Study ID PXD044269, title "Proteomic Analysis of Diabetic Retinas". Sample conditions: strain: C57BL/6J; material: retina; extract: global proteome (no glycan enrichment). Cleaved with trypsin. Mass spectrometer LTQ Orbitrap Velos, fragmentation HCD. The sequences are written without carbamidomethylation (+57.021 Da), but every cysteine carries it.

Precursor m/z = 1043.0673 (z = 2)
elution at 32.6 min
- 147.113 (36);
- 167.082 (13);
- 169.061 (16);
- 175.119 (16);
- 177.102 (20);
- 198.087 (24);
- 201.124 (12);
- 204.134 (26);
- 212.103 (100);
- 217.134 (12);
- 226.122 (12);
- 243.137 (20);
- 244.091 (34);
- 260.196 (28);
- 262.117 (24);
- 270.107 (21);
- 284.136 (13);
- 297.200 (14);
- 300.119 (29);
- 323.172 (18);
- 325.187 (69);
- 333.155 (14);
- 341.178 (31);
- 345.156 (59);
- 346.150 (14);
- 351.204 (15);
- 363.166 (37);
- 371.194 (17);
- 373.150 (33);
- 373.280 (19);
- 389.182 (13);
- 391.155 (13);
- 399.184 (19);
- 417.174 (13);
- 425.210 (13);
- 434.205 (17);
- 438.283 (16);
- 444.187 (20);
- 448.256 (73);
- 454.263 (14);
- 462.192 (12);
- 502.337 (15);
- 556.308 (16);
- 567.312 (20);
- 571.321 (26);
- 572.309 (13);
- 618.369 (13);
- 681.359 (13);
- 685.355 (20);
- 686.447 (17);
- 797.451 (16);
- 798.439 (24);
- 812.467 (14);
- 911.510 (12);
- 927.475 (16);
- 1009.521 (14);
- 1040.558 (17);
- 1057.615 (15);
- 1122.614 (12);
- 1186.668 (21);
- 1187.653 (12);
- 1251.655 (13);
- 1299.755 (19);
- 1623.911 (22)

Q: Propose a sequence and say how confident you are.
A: EGGFAPNILENKEALELLK
Confidence in the match: very strong, 99%

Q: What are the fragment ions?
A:
y1: 147.113
b2-H2O: 169.061
b3: 244.091
y2: 260.196
int. GGF: 262.117
int. PNI: 325.187
int. GGFA: 333.155
a4: 363.166
b4-H2O: 373.150
y3: 373.280
b4: 391.155
a5: 434.205
b5-H2O: 444.187
b5: 462.192
int. PNILE: 567.312
int. PNILEN: 681.359
y6: 686.447
y14++: 812.467
y9: 1057.615
y10: 1186.668
y11: 1299.755
y14: 1623.911

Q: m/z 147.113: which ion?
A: m/z 147.113, ion y1, the last residue (K), charge 1+.